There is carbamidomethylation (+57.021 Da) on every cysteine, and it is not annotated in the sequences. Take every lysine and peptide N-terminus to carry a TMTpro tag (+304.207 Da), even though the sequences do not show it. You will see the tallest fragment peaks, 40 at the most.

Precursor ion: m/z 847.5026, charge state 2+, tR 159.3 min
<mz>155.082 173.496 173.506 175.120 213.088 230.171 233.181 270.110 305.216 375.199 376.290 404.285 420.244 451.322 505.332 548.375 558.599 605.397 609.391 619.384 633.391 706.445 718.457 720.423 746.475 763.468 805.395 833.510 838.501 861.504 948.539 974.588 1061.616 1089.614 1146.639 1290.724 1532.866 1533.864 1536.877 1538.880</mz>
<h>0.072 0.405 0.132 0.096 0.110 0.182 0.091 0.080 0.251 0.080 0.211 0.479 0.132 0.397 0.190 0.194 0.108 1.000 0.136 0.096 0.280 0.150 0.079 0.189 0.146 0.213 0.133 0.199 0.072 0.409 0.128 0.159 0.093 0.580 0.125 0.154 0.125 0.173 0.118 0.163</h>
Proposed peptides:
  VTQLDLDGPK [confident]
PTMs: only the fixed ones
Theoretical neutral mass: 1692.9907 Da
Precursor mass error: -0.0 ppm
Bonds covered: 9 of 9
Source protein: 28 kDa heat- and acid-stable phosphoprotein (Pdap1, Q3UHX2)
Position in protein: 96-105
Peak labels: {"155.08": "GP internal", "270.11": "DGP internal", "305.22": "tag ion", "376.29": "a(1)", "404.29": "b(1)", "451.32": "y(1)", "505.33": "b(2)", "548.38": "y(2)", "605.40": "y(3)", "633.39": "b(3)", "720.42": "y(4)", "746.48": "b(4)", "833.51": "y(5)", "838.50": "p-H2O 2+", "861.50": "b(5)", "948.54": "y(6)", "974.59": "b(6)", "1061.62": "y(7)", "1089.61": "b(7)", "1146.64": "b(8)", "1290.72": "y(9)"}

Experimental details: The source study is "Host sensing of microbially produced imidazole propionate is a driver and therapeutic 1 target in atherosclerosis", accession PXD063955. Sample species: Mus musculus. The study tests whether the microbial metabolite imidazole propionate (ImP) drives atherosclerosis through the imidazoline-1 receptor in myeloid cells. Mouse bone marrow-derived macrophages and embryonic fibroblasts were treated in vitro with or without ImP (10 µM), with or without the receptor antagonist AGN192403, for 3 h, then analysed by proteomics and phosphoproteomics. The protease used was trypsin. The measurements used Orbitrap Fusion as the mass spectrometer and HCD for fragmentation.